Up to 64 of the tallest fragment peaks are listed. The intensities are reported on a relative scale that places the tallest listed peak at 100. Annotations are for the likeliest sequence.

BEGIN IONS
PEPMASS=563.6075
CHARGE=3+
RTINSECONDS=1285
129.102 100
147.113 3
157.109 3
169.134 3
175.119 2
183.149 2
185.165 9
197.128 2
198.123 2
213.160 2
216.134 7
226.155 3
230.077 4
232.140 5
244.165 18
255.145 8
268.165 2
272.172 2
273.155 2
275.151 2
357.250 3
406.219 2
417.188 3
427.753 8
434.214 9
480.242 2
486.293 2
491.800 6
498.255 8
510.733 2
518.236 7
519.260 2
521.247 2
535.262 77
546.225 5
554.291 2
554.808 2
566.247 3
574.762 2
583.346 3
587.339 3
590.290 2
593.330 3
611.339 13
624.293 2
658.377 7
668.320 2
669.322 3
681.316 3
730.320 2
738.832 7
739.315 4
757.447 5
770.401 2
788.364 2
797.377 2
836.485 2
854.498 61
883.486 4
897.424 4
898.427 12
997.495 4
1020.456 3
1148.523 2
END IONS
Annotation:
175.119  y1+ +R
232.140  y2+ +G
1020.456  y9+
510.733  y9++
1148.523  y10+ +Q
574.762  y10++
624.293  y11++ +V
681.316  y12++ +N
738.832  y13++ +D
788.364  y14++ +V
213.160  b2+ +LV
157.109  y1-H2O+
566.247  y10-NH3++
730.320  y13-NH3++
185.165  a2+
Top candidate: LVDNVQSEEGEKEGR 90%
Elemental formula: C68H113N21O29 | Error: -0.4 ppm | Measured neutral mass: 1687.801 Da

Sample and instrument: Experimental condition: organism: Metallosphaera javensis; material: whole cells; treatment: none (host monoculture). The proteins were cleaved with trypsin. The fragmentation method was HCD, and the measurements were made on Orbitrap Exploris 480.